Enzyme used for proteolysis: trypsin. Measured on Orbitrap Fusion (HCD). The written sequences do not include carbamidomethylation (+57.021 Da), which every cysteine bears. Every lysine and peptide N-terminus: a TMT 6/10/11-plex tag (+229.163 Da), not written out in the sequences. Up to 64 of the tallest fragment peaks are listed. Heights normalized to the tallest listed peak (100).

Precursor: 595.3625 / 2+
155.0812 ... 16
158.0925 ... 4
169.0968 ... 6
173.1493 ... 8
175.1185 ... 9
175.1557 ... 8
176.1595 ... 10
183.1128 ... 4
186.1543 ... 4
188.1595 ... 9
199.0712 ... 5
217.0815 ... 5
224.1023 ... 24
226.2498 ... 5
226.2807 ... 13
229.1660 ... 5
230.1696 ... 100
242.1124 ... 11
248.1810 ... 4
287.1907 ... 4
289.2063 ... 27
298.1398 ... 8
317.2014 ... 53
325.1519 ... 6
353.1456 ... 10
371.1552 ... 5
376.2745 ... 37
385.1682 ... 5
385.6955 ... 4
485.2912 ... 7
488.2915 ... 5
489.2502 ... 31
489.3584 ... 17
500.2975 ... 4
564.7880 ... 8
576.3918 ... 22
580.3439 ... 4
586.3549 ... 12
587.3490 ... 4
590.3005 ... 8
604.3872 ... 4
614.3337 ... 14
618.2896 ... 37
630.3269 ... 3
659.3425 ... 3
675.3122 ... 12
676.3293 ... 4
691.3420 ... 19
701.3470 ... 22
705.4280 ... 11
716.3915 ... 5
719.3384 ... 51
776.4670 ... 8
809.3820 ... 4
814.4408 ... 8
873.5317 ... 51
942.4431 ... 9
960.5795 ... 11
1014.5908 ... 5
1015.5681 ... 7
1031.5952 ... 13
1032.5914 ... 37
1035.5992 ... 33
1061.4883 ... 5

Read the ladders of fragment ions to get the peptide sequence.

Precursor at m/z 595.3625 and 2+, hence neutral mass 1188.710 Da.

y fragments, read from the C-terminus, starting with one water and one proton (19.018):
y1 376.2745: +357.2567 = K(+229.16)
y2 489.3584: +113.0839 = L/I
y3 576.3918: +87.0334 = S
y4 705.4280: +129.0362 = E
y5 776.4670: +71.0390 = A
y6 873.5317: +97.0647 = P
Subtract the last y ion from the whole peptide (MH+): 316.19 = S with the terminal +229.16

With a proton (1.007) as the starting point, the b ladder from the N-terminus reads:
b1 317.2014: +316.1941 = S with the terminal +229.16
b3 485.2912: +168.0898 = a gap consistent with A + P
b4 614.3337: +129.0425 = E
b6 814.4408: +200.1071 = a gap consistent with L/I + S, or T + V
Subtracting water and the last b ion from MH+: 357.27 = K(+229.16)

The peptide assignment is SPAESIK, for which the calculated mass is 1188.712 Da. Telling L from I takes more than these masses.

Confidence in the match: 99%
Peak annotations: 230.1696 = whole tag, 289.2063 = a1, 298.1398 = internal PAE, 317.2014 = b1, 376.2745 = y1, 385.1682 = internal PAES, 485.2912 = b3, 489.3584 = y2, 576.3918 = y3, 586.3549 = precursor-H2O++, 614.3337 = b4, 705.4280 = y4, 776.4670 = y5, 814.4408 = b6, 873.5317 = y6